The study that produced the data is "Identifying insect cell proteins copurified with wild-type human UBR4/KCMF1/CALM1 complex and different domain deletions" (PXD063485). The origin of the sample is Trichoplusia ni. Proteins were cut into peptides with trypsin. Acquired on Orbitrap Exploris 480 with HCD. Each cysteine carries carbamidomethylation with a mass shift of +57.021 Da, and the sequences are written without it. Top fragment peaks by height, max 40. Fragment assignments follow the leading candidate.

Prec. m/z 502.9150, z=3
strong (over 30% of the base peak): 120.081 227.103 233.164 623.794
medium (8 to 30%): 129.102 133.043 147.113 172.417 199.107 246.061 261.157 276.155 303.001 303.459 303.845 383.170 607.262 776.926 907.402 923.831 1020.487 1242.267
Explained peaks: 147.11 is y1; 276.16 is y2; 607.26 is y5; 907.40 is y8; 1020.49 is y9; 623.79 is y11^2; 261.16 is b2; 129.10 is y1-H2O; 233.16 is a2; 199.11 is int. PE-CO; 227.10 is int. PE; 120.08 is imm F
Putative IDs:
* LFPELDGKTDDEK [99%]
Precursor error: -1.2 ppm | Intensity explained: 77% | Bonds covered: 6 of 12 | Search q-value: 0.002 | From protein: Vam6/Vps39-like protein (LOC113496082, A0A7E5VRT2) | Location: 379-391 | Measured neutral mass: 1505.723 Da | Order not shown by the fragments: L1-F2, P3-E4, D6-K8, T9-D11